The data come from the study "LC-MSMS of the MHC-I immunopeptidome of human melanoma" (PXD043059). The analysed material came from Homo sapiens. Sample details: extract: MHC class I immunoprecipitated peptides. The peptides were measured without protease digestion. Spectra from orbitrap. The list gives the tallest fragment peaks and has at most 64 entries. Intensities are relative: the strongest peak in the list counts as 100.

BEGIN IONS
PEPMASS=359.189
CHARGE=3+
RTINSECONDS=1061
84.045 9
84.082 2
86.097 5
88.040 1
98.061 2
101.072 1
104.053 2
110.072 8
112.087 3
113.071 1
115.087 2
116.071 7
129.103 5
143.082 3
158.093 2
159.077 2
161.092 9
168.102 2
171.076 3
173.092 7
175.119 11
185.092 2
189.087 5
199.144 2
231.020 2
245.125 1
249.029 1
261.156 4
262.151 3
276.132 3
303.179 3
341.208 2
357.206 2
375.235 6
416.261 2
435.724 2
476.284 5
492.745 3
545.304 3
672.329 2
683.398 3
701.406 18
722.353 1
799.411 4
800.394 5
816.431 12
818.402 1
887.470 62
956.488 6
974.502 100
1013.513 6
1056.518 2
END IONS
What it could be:
  TSADREIQR: 99%
Mods: none
Formula: C42H74N16O17
Calculated monoisotopic mass: 1074.5418 Da
Intensity explained: 74%
Bond coverage: 8 of 8
Taxon: Homo sapiens
Neutral mass: 1074.545 Da
Interpreted peaks: y1 at 175.119, y2 at 303.179, y3 at 416.261, y4 at 545.304, y5 at 701.406, y6 at 816.431, y7 at 887.470, y8 at 974.502, b2 at 189.087, y1-NH3 at 158.093, y5-H2O at 683.398, y6-NH3 at 799.411, y7-NH3²⁺ at 435.724, y8-H2O at 956.488, b2-H2O at 171.076, a2 at 161.092, internal-SA at 159.077, imm E-H2O at 84.045, imm L/I at 86.097, imm D at 88.040, imm Q at 101.072, imm R-NH3 at 112.087